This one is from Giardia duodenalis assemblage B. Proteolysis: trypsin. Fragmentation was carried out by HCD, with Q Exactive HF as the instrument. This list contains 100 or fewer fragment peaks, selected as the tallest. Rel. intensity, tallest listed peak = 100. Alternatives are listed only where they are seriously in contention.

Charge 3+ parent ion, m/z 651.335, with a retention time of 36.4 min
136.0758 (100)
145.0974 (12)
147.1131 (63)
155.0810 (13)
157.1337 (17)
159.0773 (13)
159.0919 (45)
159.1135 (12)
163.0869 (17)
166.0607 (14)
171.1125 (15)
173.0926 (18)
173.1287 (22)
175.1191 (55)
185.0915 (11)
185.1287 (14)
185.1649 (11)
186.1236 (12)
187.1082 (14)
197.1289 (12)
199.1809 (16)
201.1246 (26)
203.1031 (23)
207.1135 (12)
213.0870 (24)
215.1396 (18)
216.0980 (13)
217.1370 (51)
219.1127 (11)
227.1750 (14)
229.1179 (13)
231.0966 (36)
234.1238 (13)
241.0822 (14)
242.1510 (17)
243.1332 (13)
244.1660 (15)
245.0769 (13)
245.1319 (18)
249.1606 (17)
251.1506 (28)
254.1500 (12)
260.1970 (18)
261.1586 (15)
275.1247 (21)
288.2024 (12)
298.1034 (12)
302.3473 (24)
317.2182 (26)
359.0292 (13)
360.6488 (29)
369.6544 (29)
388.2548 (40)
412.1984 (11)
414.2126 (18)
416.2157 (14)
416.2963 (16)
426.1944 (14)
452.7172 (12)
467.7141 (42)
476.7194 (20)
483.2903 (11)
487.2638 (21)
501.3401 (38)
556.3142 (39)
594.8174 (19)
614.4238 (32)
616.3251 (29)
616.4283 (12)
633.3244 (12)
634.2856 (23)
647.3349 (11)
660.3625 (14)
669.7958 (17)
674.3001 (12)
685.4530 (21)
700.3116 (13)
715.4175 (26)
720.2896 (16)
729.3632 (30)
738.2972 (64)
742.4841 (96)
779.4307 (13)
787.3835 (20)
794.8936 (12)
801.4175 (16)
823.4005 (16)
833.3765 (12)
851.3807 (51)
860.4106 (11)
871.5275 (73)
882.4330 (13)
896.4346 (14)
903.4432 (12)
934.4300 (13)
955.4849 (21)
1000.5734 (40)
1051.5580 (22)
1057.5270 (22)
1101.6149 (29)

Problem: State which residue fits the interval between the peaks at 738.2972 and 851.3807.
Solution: The separation is 113.0835, consistent with leucine or isoleucine (L/I) at residue mass 113.0841.

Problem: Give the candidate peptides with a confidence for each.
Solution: HHM[Oxidation]ASTGLTEEGALLAGIK
Estimated confidence: 0.99

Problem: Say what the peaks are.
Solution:
- 147.1131: y1
- 159.1135: y3^2
- 242.1510: int. GAL
- 260.1970: y2
- 275.1247: b2
- 317.2182: y3
- 360.6488: b7-H2O^2
- 369.6544: b7^2
- 388.2548: y4
- 426.1944: b8^2
- 467.7141: b9-H2O^2
- 476.7194: b9^2
- 501.3401: y5
- 614.4238: y6
- 669.7958: b13^2
- 674.3001: b7-CH4SO
- 685.4530: y7
- 720.2896: b7-H2O
- 738.2972: b7
- 742.4841: y8
- 787.3835: b8-CH4SO
- 833.3765: b8-H2O
- 851.3807: b8
- 871.5275: y9
- 903.4432: b18^2
- 934.4300: b9-H2O
- 1000.5734: y10
- 1101.6149: y11

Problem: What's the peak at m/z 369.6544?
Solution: At m/z 369.6544 the ion is b7^2, which denotes the first 7 residues (HHMASTG), charge 2+.

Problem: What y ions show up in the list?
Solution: y1, y2, y3, y4, y5, y6, y7, y8, y9, y10 and y11.

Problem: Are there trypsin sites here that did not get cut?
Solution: It has none.